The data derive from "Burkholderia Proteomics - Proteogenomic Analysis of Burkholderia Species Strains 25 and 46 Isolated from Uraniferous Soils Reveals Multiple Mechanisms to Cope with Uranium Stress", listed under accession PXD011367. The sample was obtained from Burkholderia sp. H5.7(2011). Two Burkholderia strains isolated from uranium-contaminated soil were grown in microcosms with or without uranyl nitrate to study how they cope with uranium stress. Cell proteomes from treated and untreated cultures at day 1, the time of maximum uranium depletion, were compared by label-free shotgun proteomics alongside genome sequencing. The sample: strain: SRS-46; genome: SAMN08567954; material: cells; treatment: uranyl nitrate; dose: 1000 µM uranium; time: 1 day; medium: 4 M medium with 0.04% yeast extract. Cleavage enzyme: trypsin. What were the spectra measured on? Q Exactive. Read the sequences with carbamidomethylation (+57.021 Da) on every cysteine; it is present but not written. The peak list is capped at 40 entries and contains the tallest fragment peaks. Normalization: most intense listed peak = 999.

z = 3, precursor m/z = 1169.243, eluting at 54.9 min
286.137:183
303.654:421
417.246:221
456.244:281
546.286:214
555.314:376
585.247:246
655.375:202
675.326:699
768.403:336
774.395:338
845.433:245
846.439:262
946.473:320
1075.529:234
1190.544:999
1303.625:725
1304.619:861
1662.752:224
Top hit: VAVADVVNPETQETVYESGTLLDETAVEEIER
Chance of being right: 90%
Close rivals: none
PTMs: none; Formula: C150H241N37O59; Calculated mass: 3504.6995 Da; Intensity explained: 84%; Bond coverage: 11 of 31; From protein: DNA-directed RNA polymerase subunit beta' (rpoC, A0A103ULH2); Residues: 848-879; Stretches of unproven order: V1-D5, V7-L21, I30-R32
Fragment assignments: y3 = 417.246 | y4 = 546.286 | y5 = 675.326 | y6 = 774.395 | y7 = 845.433 | y8 = 946.473 | y9 = 1075.529 | y10 = 1190.544 | y11 = 1303.625 | b5 = 456.244 | b6 = 555.314 | internal VAD = 286.137 | internal PETQE = 585.247 | y7 13C = 846.439 | y11 13C = 1304.619